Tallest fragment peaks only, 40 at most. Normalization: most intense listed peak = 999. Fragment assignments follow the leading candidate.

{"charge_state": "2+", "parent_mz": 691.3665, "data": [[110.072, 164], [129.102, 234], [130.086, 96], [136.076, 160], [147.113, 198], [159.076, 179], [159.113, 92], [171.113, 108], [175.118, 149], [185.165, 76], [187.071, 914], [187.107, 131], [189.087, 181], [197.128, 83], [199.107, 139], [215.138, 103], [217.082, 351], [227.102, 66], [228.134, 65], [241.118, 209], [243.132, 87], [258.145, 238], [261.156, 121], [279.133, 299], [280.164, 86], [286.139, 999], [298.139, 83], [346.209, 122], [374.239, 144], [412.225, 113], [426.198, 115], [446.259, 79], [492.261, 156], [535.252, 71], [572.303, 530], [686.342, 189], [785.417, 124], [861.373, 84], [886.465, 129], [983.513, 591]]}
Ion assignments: b(3) = 286.139; b(2) = 187.071; y(9) = 983.513; y(5) = 572.303; a(3) = 258.145; y(1)-H2O = 129.102; y(1) = 147.113; y(6) = 686.342; a(2) = 159.076; y(9)++ = 492.261; int(PT) = 199.107; y(8) = 886.465; y(7) = 785.417; y(3) = 346.209; int(PEAQ) = 426.198; int(AV) = 171.113; y(1)-NH3 = 130.086; int(PEA) = 298.139; int(PE) = 227.102
Likeliest peptide: DAVLPTVNPEAQK, 99%
Monoisotopic mass: 1380.7249 Da | Error: -4.7 ppm | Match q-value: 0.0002 | Organism: Neurospora crassa | Precursor neutral mass: 1380.718 Da | Stretches of unproven order: D1-A2, P9-E10, A11-Q12

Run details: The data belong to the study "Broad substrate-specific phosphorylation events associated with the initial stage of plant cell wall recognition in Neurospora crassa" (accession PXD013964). The sample was obtained from Neurospora crassa. Recorded for this sample: strain: FGSC 2489; genotype: wild type; medium: Vogel's salts, pre-grown on 2% sucrose; treatment: glucomannodextrins; dose: 2 mM; time: 2 minute. The enzyme used for digestion was trypsin. Spectrometer: Q Exactive.